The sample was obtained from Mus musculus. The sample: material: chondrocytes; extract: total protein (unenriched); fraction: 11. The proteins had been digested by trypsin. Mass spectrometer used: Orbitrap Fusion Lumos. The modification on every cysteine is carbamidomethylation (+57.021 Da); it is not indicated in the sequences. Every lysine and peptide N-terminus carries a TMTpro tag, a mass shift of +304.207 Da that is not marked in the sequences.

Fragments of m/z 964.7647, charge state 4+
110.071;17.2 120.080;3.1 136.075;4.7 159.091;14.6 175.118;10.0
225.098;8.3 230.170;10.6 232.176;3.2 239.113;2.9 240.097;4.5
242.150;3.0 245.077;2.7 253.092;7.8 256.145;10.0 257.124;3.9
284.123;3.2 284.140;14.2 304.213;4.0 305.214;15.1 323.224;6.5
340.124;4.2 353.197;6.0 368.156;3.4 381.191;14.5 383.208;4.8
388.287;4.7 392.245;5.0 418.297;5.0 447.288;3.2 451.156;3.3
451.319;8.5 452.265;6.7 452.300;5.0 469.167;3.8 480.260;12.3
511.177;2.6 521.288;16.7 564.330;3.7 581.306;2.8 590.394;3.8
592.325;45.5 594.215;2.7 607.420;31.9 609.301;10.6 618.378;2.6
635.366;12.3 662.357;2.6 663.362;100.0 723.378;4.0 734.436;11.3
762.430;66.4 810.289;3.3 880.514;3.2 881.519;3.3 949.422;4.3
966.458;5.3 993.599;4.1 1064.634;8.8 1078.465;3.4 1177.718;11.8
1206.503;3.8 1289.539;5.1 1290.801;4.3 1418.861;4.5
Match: SEAAVPPWVESHDEETIQQQILALSADKR
Confidence in the match: 90%
Modified residues: only the fixed ones
Chemical formula: C157[13C]14H273N41[15N]4O55
Calculated monoisotopic mass: 3855.0300 Da
Precursor mass error: -0.1 ppm
Intensity explained: 80%
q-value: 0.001
Source protein: Synapse-associated protein 1 (Syap1, Q9D5V6)
Protein's organism: Mus musculus
Measured neutral mass: 3855.030 Da
Order not shown by the fragments: P6-Q19, S25-D27
Peak assignments:
m/z 175.118: y1 +R
m/z 607.420: y2 +K
m/z 304.213: y2^2
m/z 880.514: y5 +SAD
m/z 993.599: y6 +L
m/z 1064.634: y7 +A
m/z 1177.718: y8 +L
m/z 1290.801: y9 +I
m/z 1418.861: y10 +Q
m/z 392.245: b1 +S
m/z 521.288: b2 +E
m/z 592.325: b3 +A
m/z 663.362: b4 +A
m/z 762.430: b5 +V
m/z 590.394: y2-NH3
m/z 564.330: a3
m/z 635.366: a4
m/z 734.436: a5
m/z 225.098: internal SH
m/z 242.150: internal IQ
m/z 245.077: internal DE
m/z 253.092: internal HD
m/z 256.145: internal PW-CO
m/z 257.124: internal QQ
m/z 284.140: internal PW
m/z 340.124: internal SHD
m/z 381.191: internal PPW
m/z 383.208: internal PWV
m/z 469.167: internal ESHD
m/z 480.260: internal VPPW
m/z 511.177: internal HDEE
m/z 609.301: internal PPWVE
m/z 110.071: Imm-H
m/z 159.091: Imm-W
m/z 305.214: whole tag
m/z 881.519: y5 M+1